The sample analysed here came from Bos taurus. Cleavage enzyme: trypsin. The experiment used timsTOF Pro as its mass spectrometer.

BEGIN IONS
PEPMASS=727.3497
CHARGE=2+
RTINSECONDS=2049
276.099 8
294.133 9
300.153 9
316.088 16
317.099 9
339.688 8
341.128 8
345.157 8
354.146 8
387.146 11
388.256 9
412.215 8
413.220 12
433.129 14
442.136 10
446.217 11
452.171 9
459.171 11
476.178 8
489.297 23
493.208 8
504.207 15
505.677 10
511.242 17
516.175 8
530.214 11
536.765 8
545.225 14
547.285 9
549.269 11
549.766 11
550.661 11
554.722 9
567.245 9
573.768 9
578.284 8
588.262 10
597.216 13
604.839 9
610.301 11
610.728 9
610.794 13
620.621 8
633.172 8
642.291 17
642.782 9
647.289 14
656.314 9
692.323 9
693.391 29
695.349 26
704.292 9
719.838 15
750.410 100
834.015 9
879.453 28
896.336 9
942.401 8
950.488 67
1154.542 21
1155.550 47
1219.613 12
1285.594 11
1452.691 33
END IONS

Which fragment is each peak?
- internal-GM[Oxidation]A, 276.099
- b3, 300.153
- y3, 388.256
- y4, 489.297
- b5, 504.207
- y10 2+, 549.269
- y10 2+ iso1, 549.766
- y12-CH4SO 2+, 610.301
- y12 2+, 642.291
- y6, 693.391
- parent-CH4SO 2+, 695.349
- b7, 704.292
- y7, 750.410
- y8, 879.453
- y9, 950.488
- y11, 1154.542

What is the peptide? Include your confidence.
AVEGM[Oxidation]AEGGFTQIK
Est. probability: 0.99

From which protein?
Pikachurin (EGFLAM, A3KN33), residues 725 to 738.

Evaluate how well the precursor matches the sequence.
Error -4.8 ppm vs. calculated m/z 727.3532.

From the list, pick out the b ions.
b3, b5 and b7.